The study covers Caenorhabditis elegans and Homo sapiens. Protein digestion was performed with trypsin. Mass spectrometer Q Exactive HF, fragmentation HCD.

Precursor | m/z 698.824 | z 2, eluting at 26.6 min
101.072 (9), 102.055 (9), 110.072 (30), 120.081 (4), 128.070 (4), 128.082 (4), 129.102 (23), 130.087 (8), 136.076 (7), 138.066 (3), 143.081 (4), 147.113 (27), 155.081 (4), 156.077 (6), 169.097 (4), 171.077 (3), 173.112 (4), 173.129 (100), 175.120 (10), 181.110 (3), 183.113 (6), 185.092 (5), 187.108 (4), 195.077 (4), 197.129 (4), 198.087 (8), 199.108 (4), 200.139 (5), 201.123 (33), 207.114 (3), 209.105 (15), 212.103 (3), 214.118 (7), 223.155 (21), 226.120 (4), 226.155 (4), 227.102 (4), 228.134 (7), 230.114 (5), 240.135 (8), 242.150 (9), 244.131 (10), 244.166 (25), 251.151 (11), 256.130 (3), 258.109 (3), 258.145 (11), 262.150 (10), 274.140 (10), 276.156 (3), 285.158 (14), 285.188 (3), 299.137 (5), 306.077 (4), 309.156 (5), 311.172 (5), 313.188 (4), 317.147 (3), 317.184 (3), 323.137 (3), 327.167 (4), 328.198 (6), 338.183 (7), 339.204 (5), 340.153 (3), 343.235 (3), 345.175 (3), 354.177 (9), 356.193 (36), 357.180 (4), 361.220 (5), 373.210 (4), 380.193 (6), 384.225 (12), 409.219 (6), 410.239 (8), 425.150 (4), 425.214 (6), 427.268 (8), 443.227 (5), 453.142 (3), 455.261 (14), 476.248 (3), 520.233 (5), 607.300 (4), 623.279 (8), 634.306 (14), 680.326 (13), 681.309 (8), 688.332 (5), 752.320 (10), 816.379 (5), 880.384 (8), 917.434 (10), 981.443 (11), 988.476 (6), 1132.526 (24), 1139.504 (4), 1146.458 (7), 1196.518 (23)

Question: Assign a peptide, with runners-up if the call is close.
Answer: TVGSATQEM[Oxidation]DVSR
Confidence: 99%
Not ruled out: none

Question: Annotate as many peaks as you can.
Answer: immonium Q 101.072 | immonium E 102.055 | a2+ 173.129 | y1+ 175.120 | b2-H2O+ 183.113 | b2+ 201.123 | int VGS-H2O 226.120 | b3-H2O+ 240.135 | int VGS 244.131 | b3+ 258.145 | y2+ 262.150 | int GSAT 317.147 | a4+ 317.184 | b4-H2O+ 327.167 | b4+ 345.175 | y3+ 361.220 | y4+ 476.248 | y5+ 623.279 | y6+ 752.320 | y7-CH4SO+ 816.379 | y7+ 880.384 | y8-CH4SO+ 917.434 | y8+ 981.443 | y9-CH4SO+ 988.476 | y11-CH4SO+ 1132.526 | y10+ 1139.504 | y11+ 1196.518